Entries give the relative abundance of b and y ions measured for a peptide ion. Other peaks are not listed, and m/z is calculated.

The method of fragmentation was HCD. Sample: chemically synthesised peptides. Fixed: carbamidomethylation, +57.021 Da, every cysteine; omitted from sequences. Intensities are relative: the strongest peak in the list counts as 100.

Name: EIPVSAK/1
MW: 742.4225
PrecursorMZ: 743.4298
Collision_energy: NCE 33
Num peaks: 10
147.113 7 y1
218.150 6 y2
243.134 8 b2
305.182 43 y3
340.187 6 b3
404.250 4 y4
439.255 1 b4
501.303 100 y5
526.287 2 b5
614.387 4 y6

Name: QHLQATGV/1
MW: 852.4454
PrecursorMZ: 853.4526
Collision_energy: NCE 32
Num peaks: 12
175.108 3 y2
266.125 66 b2
276.155 7 y3
347.193 7 y4
379.209 100 b3
475.251 11 y5
507.267 23 b4
578.305 24 b5
588.335 8 y6
679.352 13 b6
725.394 10 y7
736.374 9 b7

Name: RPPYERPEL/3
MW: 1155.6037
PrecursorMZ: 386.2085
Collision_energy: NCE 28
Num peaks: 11
132.102 34 y1
254.161 100 b2
351.214 4 b3
358.197 7 y3
400.214 9 b6^2+
448.741 3 b7^2+
452.232 4 y7^2+
513.262 39 b8^2+
514.298 22 y4
643.341 52 y5
806.404 23 y6

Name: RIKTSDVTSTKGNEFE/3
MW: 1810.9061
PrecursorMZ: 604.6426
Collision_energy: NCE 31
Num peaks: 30
148.060 77 y1
250.171 2 b4^2+
270.192 9 b2
293.687 3 b5^2+
295.129 53 y2
351.201 47 b6^2+
398.287 8 b3
400.735 43 b7^2+
451.259 18 b8^2+
494.775 9 b9^2+
499.335 5 b4
506.733 2 y9^2+
545.299 7 b10^2+
586.367 6 b5
595.236 2 y5
609.346 12 b11^2+
637.857 5 b12^2+
694.878 17 b13^2+
701.394 34 b6
723.331 8 y6
759.400 100 b14^2+
800.462 21 b7
832.934 39 b15^2+
901.510 7 b8
911.411 36 y8
988.542 3 b9
1012.458 33 y9
1089.590 5 b10
1111.527 5 y10
1217.685 1 b11

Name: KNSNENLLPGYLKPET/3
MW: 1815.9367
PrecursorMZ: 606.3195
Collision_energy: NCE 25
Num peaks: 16
120.066 1 y1
344.156 9 b6^2+
346.161 4 y3
400.698 18 b7^2+
452.742 100 y8^2+
457.241 3 b8^2+
474.256 4 y4
509.284 4 y9^2+
573.263 2 b5
587.340 4 y5
687.306 20 b6
750.403 3 y6
800.390 52 b7
807.425 7 y7
904.477 68 y8
913.474 30 b8